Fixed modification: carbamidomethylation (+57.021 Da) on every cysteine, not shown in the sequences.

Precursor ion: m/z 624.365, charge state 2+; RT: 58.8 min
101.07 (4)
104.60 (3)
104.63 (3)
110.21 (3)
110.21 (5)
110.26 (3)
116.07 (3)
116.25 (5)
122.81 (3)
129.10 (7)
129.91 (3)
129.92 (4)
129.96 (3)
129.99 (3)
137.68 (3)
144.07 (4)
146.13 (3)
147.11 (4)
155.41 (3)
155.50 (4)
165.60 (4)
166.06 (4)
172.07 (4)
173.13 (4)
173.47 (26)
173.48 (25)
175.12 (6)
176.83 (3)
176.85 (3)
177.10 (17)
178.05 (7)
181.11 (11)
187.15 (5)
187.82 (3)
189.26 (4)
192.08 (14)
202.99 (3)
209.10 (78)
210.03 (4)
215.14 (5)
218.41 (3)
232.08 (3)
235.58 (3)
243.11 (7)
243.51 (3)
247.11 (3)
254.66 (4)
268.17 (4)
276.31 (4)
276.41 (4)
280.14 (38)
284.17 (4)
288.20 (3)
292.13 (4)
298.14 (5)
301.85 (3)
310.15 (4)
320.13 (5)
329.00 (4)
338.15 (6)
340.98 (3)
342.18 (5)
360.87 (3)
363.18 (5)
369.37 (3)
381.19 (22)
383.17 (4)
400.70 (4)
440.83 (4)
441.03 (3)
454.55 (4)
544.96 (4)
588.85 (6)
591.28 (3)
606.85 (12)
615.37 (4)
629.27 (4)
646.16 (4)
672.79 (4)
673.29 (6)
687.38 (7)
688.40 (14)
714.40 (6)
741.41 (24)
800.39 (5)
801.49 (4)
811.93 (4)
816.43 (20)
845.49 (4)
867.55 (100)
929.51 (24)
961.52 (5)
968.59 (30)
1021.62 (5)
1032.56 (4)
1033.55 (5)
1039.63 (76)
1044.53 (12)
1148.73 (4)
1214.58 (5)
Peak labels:
y8	867.55
b2	209.10
y10	1039.63
b3	280.14
y9	968.59
b4	381.19
a2	181.11
y1	175.12
y11^2	588.85
y10-18	1021.62
b4-18	363.18
int HAT	310.15
Imm-Q	101.07
y2	288.20
Likeliest peptide: AHATPQGVVVLR
Confidence in the match: confident
Also possible: none
Modifications: none
Bonds covered: 6 of 11
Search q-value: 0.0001
Source protein: Periplasmic chaperone PpiD (DVU_1065, Q72D64)
Protein positions: 564-575

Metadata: This sample is of Nitratidesulfovibrio vulgaris str. Hildenborough origin. The sample: strain: Hildenborough DSM 644; material: whole cell pellet; treatment: no sulfamethoxazole; dose: 0 µM; medium: hydrogen, acetate, sulfate; time: day 31, late stationary phase; extract: tryptic digest of crude extract. The protease used was trypsin. How were the spectra acquired? On Orbitrap Fusion, using HCD.